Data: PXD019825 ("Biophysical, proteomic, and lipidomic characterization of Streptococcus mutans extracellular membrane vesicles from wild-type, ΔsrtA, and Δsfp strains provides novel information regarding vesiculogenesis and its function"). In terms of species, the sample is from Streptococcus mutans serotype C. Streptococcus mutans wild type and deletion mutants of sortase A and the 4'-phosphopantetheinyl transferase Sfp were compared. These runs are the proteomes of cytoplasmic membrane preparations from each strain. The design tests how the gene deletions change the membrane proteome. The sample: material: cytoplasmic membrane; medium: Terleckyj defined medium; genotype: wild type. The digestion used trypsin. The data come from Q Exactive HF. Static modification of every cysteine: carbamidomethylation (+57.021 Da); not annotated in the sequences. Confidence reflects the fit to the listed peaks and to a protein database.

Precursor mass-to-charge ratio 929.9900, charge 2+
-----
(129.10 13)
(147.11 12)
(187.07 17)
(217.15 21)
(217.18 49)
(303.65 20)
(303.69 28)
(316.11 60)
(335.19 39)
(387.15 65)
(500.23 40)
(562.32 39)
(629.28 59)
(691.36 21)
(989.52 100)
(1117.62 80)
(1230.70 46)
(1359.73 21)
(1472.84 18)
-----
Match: DAEALEIKGGAIEGAVSTK
P(correct): 0.99
Modifications: none | Calculated monoisotopic mass: 1857.9684 Da | Precursor error: -1.6 ppm | Bond coverage: 11 of 18 | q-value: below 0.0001 | Protein match: Large ribosomal subunit protein uL10 (rplJ, Q8DUH2) | Position in protein: 103-121 | Measured neutral mass: 1857.965 Da
Ion assignments:
-----
(129.10 13) y1-H2O
(147.11 12) y1
(187.07 17) b2
(217.15 21) unknown
(217.18 49) unknown
(303.65 20) unknown
(303.69 28) unknown
(316.11 60) b3
(335.19 39) y3
(387.15 65) b4
(500.23 40) b5
(562.32 39) y6
(629.28 59) b6
(691.36 21) y7
(989.52 100) y11
(1117.62 80) y12
(1230.70 46) y13
(1359.73 21) y14
(1472.84 18) y15
-----